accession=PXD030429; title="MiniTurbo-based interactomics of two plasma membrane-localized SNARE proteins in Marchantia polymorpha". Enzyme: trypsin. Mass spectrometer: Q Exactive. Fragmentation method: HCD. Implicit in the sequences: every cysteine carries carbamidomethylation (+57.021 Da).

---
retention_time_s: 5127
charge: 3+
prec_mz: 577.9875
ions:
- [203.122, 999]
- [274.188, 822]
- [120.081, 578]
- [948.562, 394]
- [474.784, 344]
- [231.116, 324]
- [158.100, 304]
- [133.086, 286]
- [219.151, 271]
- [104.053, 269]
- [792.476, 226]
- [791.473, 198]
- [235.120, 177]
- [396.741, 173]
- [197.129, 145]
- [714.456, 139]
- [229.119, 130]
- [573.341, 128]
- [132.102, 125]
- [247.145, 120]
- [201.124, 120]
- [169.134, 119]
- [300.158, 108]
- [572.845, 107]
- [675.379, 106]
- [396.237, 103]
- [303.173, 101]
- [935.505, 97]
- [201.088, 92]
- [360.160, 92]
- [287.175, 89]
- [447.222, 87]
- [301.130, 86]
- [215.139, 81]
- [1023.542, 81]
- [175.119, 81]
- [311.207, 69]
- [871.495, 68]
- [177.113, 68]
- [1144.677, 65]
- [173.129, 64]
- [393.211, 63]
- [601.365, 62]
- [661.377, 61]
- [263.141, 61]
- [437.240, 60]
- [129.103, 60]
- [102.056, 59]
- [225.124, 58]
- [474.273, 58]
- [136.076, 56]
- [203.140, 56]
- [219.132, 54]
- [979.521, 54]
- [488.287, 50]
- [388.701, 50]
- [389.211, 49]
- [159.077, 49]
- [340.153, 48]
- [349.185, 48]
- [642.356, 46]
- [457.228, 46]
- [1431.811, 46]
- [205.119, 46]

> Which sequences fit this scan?
MVELDPVPHLLVDVR
Conf.: 99%

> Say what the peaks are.
175.119	y1 +R
274.188	y2 +V
389.211	y3 +D
488.287	y4 +V
601.365	y5 +L
714.456	y6 +L
948.562	y8 +PH
474.784	y8 2+
1144.677	y10 +PV
572.845	y10 2+
231.116	b2 +MV
360.160	b3 +E
203.122	a2
169.134	internal PV-CO
197.129	internal PV
201.124	internal VE-CO
229.119	internal VE
235.120	internal PH
457.228	internal VELD
675.379	internal PHLLVD
102.056	imm. E
104.053	imm. M
573.341	y10 2+ isotope

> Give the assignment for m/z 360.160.
m/z 360.160: b3, the first 3 residues (MVE), charge 1+.

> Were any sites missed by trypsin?
Missed sites: 0.